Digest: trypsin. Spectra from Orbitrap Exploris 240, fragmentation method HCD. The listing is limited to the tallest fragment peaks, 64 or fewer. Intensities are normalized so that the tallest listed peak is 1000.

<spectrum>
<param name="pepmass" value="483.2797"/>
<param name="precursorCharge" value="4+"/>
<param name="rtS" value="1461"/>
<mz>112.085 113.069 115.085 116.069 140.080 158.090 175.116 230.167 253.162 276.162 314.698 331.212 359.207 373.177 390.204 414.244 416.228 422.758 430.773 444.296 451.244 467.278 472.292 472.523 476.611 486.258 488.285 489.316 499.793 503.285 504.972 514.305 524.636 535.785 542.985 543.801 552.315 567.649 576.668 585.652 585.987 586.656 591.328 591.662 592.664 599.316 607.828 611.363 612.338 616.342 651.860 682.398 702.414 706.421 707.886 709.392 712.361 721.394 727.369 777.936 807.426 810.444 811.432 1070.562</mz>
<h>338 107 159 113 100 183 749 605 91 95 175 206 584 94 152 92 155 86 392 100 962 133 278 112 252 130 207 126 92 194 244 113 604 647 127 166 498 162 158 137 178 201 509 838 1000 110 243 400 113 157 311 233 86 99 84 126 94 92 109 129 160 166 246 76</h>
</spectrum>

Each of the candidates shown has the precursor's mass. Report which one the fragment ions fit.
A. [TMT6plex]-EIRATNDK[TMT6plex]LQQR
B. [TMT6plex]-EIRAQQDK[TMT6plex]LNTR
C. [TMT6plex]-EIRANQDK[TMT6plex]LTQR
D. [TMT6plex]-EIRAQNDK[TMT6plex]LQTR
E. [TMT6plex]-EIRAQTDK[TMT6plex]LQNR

[TMT6plex]-EIRAQQDK[TMT6plex]LNTR, candidate B.

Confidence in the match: near certain
Peak labels: 175.116 y1 | 276.162 y2 | 390.204 y3 | 503.285 y4 | 430.773 y5^2+ | 488.285 y6^2+ | 552.315 y7^2+ | 616.342 y8^2+ | 651.860 y9^2+ | 524.636 y11^3+ | 359.207 b1 | 472.292 b2 | 314.698 b3^2+ | 414.244 b5^2+ | 1070.562 b7 | 535.785 b7^2+ | 476.611 b8^3+ | 514.305 b9^3+ | 158.090 y1-NH3 | 373.177 y3-NH3 | 486.258 y4-NH3 | 543.801 y7-NH3^2+ | 607.828 y8-NH3^2+ | 721.394 y10-NH3^2+ | 777.936 y11-NH3^2+ | 611.363 b3-NH3 | 682.398 b4-NH3 | 331.212 a1 | 444.296 a2 | 112.085 R-NH3 immonium | 230.167 tag ion